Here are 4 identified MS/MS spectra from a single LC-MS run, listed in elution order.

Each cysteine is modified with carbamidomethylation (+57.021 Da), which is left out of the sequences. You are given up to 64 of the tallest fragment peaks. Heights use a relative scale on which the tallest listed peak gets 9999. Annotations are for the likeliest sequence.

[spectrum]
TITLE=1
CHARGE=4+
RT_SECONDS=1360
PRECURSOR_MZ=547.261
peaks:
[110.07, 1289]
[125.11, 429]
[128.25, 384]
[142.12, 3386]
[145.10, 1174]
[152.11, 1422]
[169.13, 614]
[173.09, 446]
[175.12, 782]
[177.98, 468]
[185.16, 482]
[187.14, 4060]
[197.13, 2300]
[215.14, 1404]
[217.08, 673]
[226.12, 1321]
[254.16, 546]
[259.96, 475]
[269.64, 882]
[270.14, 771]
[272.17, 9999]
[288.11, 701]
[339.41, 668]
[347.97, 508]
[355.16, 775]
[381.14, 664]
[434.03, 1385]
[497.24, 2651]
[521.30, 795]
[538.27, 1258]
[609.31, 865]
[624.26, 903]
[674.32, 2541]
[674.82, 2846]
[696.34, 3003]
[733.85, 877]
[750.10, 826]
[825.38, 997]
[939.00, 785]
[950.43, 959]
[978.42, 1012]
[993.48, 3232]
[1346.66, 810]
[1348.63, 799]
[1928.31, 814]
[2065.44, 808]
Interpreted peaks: 272.17 -> y2, 187.14 -> a2, 993.48 -> y9, 696.34 -> y6, 674.82 -> y12 2+ M+1, 497.24 -> y9 2+, 674.32 -> y12 2+, 197.13 -> b2-H2O, 215.14 -> b2, 226.12 -> internal PQ, 110.07 -> immonium H, 538.27 -> y4, 145.10 -> internal TA-CO, 825.38 -> y7, 950.43 -> y17 2+, 269.64 -> y4 2+, 733.85 -> y13-H2O 2+, 609.31 -> y5, 175.12 -> y1, 355.16 -> internal PQE, 217.08 -> internal SE, 254.16 -> y2-H2O, 173.09 -> internal TA
Putative peptide: LTASEQAHPQEPAESAHEPR selected as M+1 - probable
Calculated monoisotopic mass: 2184.0196 Da; Intensity explained: 69%; Species: Homo sapiens

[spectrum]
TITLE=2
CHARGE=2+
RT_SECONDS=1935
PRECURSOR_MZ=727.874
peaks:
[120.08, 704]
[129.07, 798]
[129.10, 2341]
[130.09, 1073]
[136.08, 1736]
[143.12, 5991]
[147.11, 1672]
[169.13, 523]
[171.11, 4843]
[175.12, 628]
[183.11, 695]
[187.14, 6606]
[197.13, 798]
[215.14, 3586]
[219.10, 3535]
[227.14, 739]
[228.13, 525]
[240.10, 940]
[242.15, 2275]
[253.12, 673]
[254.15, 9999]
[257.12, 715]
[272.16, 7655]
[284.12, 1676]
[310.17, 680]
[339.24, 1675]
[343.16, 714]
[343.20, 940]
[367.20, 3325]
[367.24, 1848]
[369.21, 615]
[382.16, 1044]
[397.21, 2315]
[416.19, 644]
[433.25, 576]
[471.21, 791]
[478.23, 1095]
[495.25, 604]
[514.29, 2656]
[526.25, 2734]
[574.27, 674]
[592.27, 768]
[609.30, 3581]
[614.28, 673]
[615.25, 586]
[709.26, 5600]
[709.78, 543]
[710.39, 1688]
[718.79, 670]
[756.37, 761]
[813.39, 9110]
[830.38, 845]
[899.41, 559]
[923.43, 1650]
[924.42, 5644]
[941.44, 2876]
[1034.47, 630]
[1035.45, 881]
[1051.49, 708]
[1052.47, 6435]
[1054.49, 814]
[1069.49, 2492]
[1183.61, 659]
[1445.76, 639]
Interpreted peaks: 254.15 -> b3-H2O, 813.39 -> y7, 272.16 -> b3, 187.14 -> internal TL-CO, 1052.47 -> y9-NH3, 143.12 -> a2, 924.42 -> y8-NH3, 171.11 -> b2, 215.14 -> internal TL, 609.30 -> y5, 367.20 -> y3, 941.44 -> y8, 1069.49 -> y9, 129.10 -> y1-H2O, 242.15 -> internal LQ, 367.24 -> b4-H2O, 136.08 -> immonium Y, 147.11 -> y1, 478.23 -> y4-NH3, 130.09 -> y1-NH3, 343.20 -> internal TLQ, 197.13 -> internal TL-H2O, 592.27 -> y5-NH3, 756.37 -> y6, 257.12 -> internal QQ, 120.08 -> immonium F, 310.17 -> y2, 495.25 -> y4
Putative peptide: AVTLQQGFNQGYK selected as M+1 - probable
Calculated monoisotopic mass: 1452.7361 Da; Intensity explained: 68%; Species: Homo sapiens

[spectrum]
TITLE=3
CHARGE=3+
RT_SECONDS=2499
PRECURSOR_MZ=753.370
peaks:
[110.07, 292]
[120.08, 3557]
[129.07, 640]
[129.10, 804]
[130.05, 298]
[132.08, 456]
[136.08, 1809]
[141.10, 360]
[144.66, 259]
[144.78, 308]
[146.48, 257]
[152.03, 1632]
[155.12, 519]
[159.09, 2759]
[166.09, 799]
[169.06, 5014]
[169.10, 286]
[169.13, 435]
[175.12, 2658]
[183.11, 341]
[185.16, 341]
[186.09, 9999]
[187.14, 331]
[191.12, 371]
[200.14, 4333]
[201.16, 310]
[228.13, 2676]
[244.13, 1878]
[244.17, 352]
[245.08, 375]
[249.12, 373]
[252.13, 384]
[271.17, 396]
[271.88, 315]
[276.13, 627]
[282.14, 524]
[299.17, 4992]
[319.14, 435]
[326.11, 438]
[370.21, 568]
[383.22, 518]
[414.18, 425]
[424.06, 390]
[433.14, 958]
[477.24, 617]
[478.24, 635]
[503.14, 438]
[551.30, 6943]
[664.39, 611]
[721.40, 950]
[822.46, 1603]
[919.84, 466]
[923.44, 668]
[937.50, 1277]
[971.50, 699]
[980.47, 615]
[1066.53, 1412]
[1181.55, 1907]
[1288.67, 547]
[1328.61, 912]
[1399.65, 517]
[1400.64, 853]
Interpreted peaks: 186.09 -> b2, 551.30 -> y5, 169.06 -> b2-NH3, 299.17 -> b3, 120.08 -> immonium F, 175.12 -> y1, 1181.55 -> y11, 822.46 -> y8, 1066.53 -> y10, 937.50 -> y9, 721.40 -> y7, 1328.61 -> y12, 1400.64 -> y13 M+1, 923.44 -> y17 2+, 276.13 -> internal FQ, 664.39 -> y6, 282.14 -> b3-NH3, 383.22 -> y3, 1399.65 -> y13, 319.14 -> internal GNF, 271.17 -> a3, 245.08 -> internal DE, 141.10 -> internal PA-CO, 110.07 -> immonium H, 169.10 -> internal PA
Putative peptide: GQIIGNFQAFDEDTGLPAHAR selected as M+1 - probable
Calculated monoisotopic mass: 2256.0923 Da; Intensity explained: 62%; Species: Homo sapiens

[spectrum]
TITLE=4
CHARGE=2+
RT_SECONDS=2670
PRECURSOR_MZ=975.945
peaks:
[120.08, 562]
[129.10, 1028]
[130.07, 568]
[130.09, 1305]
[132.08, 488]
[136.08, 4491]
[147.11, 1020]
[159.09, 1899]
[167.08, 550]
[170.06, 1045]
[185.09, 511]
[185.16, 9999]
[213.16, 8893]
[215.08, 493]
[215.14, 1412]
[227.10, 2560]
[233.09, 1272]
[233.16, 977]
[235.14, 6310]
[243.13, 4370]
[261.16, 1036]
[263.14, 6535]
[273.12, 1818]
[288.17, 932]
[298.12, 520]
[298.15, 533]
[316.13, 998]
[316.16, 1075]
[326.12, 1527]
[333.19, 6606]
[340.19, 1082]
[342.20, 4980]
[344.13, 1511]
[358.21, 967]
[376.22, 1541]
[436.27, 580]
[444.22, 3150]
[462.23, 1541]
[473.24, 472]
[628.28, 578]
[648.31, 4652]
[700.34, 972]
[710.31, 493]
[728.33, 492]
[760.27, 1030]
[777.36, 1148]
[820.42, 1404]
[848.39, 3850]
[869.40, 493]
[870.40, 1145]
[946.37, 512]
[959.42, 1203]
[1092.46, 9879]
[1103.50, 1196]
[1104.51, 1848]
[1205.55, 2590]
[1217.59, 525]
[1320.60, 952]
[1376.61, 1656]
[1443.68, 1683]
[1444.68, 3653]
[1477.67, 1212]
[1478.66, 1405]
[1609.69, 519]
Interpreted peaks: 185.16 -> a2, 1092.46 -> y8, 213.16 -> b2, 333.19 -> y2, 342.20 -> b3, 648.31 -> y4, 243.13 -> internal LE, 848.39 -> y6, 444.22 -> y3-H2O, 1205.55 -> y9, 159.09 -> immonium W, 273.12 -> internal TGN, 1376.61 -> y11, 462.23 -> y3, 215.14 -> internal LE-CO, 1478.66 -> y12 M+1, 130.09 -> y1-NH3, 233.09 -> internal MT, 1477.67 -> y12, 959.42 -> y7-H2O, 777.36 -> y5, 316.16 -> y2-NH3, 129.10 -> y1-H2O, 147.11 -> y1, 316.13 -> internal EW, 298.12 -> internal EW-H2O, 215.08 -> internal MT-H2O, 728.33 -> b7-NH3, 473.24 -> b4
Putative peptide: VLEMTGNIDEAEWEWK selected as M+1 - probable
Calculated monoisotopic mass: 1948.8877 Da; Intensity explained: 61%; Species: Homo sapiens

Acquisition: Material from Homo sapiens was analysed. Protease used: trypsin. The fragments were produced by HCD.